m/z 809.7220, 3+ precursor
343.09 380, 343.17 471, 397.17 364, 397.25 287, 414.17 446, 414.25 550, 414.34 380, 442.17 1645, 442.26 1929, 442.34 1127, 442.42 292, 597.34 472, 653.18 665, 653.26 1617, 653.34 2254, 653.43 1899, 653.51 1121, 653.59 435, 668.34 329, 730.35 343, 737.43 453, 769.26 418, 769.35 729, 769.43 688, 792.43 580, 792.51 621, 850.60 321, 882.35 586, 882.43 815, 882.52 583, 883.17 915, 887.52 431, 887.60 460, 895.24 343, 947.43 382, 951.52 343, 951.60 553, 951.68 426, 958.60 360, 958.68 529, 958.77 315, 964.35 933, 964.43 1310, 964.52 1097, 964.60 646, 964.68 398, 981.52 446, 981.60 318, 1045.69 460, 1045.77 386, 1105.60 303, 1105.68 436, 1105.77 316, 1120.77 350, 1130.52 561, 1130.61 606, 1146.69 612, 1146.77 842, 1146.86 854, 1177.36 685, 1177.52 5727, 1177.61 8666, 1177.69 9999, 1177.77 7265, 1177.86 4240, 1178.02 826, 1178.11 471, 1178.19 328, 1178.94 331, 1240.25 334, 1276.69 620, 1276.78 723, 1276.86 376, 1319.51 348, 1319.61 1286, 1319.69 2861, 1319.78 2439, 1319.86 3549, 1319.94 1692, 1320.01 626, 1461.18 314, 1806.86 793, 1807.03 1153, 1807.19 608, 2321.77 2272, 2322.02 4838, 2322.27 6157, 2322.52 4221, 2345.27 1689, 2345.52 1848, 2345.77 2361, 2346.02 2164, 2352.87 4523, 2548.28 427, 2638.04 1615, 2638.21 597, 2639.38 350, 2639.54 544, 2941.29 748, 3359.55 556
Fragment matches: nothing assigned
Interpretation: unassigned

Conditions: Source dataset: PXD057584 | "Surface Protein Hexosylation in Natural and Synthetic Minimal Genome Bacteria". Organisms in this study: Mycoplasmoides genitalium G37 and Mycoplasma mycoides subsp. capri str. GM12. Recorded for this sample: strain: JCVI-Syn3A; material: membrane-enriched cell fraction; genotype: synthetic minimal genome; medium: SP4 medium with 3 mg/mL maltose; time: stationary phase; extract: trypsin/Lys-C digest, C18 cleanup. Proteolysis was carried out with trypsin. The experiment used LTQ Orbitrap Velos Pro as its mass spectrometer. Fragment m/z values are accurate only to about 0.5.